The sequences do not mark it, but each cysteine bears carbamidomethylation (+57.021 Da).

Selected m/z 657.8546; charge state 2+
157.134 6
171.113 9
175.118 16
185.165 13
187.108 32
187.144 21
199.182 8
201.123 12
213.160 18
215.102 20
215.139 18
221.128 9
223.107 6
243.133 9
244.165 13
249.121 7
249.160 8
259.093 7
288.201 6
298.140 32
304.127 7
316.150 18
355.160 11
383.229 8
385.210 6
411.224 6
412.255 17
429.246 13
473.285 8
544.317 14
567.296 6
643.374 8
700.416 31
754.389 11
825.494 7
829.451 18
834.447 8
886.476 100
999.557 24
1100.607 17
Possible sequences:
1. DVTLGEGVANALR | 0.99
Chemical formula: C55H95N17O20; Error: +0.5 ppm; Intensity explained: 66%; Cleavages seen: 9 of 12; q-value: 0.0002; Protein match: Succinyl-CoA ligase beta subunit (sucC1, O67330); Species: Aquifex aeolicus; Cleavage: one end was not made by the enzyme; Residues whose order the peaks leave open: D1-V2, G7-V8, N10-A11
Fragment ions:
mz,ion
171.113,internal-LG
175.118,y1
187.108,a2
187.144,internal-TL-CO
201.123,internal-VT
215.102,b2
215.139,internal-TL
288.201,y2
298.140,b3-H2O
316.150,b3
411.224,b4-H2O
473.285,y4
544.317,y5
700.416,y7
829.451,y8
886.476,y9
999.557,y10
1100.607,y11

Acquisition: The material is from Aquifex aeolicus. Shotgun proteomic profiling of the chemolithoautotrophic hyperthermophile Aquifex aeolicus grown on hydrogen, thiosulfate and CO2, to check which carbon fixation enzymes (reverse TCA cycle, putative Wood-Ljungdahl-like pathway) are produced. These two runs are duplicate total-protein extracts prepared with the S-Trap method; there is no experimental contrast. Experimental condition: strain: VF5; material: cells; medium: SME mineral medium with thiosulfate under H2/CO2; time: late exponential phase; extract: total protein extract (5% SDS), S-Trap digestion. Enzyme used for proteolysis: trypsin. Instrument = Q Exactive; fragmentation = HCD.